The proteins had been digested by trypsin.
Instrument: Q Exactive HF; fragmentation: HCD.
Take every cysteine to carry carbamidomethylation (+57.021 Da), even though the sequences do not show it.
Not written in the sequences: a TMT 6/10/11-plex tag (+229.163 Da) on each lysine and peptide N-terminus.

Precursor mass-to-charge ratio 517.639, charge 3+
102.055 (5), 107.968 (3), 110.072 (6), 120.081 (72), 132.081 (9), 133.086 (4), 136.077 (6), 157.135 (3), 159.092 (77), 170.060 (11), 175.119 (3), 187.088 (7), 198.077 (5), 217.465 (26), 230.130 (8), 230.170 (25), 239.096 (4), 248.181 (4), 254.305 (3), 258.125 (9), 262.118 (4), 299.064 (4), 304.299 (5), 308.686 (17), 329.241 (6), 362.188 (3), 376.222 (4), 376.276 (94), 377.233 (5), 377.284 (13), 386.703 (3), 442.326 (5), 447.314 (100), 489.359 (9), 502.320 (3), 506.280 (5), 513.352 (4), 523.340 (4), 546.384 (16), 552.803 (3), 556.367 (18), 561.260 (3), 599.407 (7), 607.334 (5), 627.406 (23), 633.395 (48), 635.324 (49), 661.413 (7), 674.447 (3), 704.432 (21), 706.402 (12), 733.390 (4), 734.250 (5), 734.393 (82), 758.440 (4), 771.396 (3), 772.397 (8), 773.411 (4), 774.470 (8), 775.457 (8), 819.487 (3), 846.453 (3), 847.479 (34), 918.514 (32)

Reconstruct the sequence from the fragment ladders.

Precursor record: m/z 517.639 | charge 3+ | neutral mass 1549.895 Da.

Reading from the C-terminal end, the y series starts at water plus a proton (19.018):
y1 376.276: +357.258 = K(+229.16)
y2 447.314: +71.038 = A
y3 633.395: +186.081 = W
y4 704.432: +71.037 = A
Final y -> MH+: 846.47 = a gap that this step does not resolve

The b series is read from the N-terminus and starts from a proton (1.007):
b2 506.280: +505.273 = perhaps E + F, after taking off the terminal +229.16 (order unknown)
b3 635.324: +129.044 = E
b4 734.393: +99.069 = V
b5 847.479: +113.086 = L/I
b6 918.514: +71.035 = A
The gap from the last b ion to the whole peptide (MH+, less water) is 614.38, which corresponds to a gap that this step does not resolve

Result: [505.273]EVLAWAK, incomplete where a mass is shown. Mass does not tell L from I, so L stands for either.

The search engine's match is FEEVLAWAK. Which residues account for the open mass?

The gap of 505.273 is [+229.1629]-FE, calculated 505.274.
Its calculated mass is 1549.891 Da, and the precursor gives 1549.895.

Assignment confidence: firm, 99%
Fragment matches:
mz,ion
102.055,Imm-E
120.081,Imm-F
159.092,Imm-W
230.130,int AW-CO
230.170,whole tag
258.125,int AW
308.686,y3-NH3++
376.276,y1
447.314,y2
506.280,b2
607.334,a3
633.395,y3
635.324,b3
704.432,y4
706.402,a4
734.393,b4
819.487,a5
847.479,b5
918.514,b6
Looks chimeric with: VINAFNDGLK (3+, m/z 516.98): b2 442.326, y2 489.359, y3 546.384, b3 556.367, b4 627.406, y4 661.413, b5 774.470, y5 775.457